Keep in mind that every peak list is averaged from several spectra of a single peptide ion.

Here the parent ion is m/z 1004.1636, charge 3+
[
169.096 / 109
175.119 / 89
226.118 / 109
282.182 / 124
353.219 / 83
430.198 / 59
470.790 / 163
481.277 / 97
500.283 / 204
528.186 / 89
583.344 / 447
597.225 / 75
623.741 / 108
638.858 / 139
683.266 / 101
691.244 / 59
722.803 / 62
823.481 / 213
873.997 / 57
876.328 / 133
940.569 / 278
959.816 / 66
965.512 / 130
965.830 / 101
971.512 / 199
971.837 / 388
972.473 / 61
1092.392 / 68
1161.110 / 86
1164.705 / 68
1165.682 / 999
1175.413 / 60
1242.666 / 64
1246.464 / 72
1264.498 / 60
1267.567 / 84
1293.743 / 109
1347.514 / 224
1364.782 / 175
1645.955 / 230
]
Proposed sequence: (+144.10)-T(+79.97)SDYGQSETATPALAQPQPAK(+144.10)PVER (45%); or (+144.10)-TS(+79.97)DYGQSETATPALAQPQPAK(+144.10)PVER (40%); or (+144.10)-TSDY(+79.97)GQSETATPALAQPQPAK(+144.10)PVER (10%)
The site of the modification is ambiguous.
Fragment assignments for the first candidate:
m/z 169.10: int. PA
m/z 175.12: y1
m/z 226.12: int. QP
m/z 282.18: int. PAL
m/z 353.22: int. PALA
m/z 470.79: y7++
m/z 481.28: int. PALAQ
m/z 500.28: y4
m/z 528.19: b3
m/z 583.34: y9++
m/z 638.86: y10-NH3++
m/z 691.24: b4
m/z 823.48: y14++
m/z 874.00: y15++
m/z 876.33: b6
m/z 940.57: y7
m/z 971.51: prec-H3PO4+++
m/z 971.84: prec-H3PO4+++ 13C
m/z 1092.39: b8
m/z 1165.68: y9
m/z 1246.46: b10-H2O
m/z 1264.50: b10
m/z 1267.57: b11-H3PO4
m/z 1293.74: y10
m/z 1347.51: b11-H2O
m/z 1364.78: y11
m/z 1645.96: y14

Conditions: The sample derives from Mus musculus. The spectra were recorded with HCD fragmentation.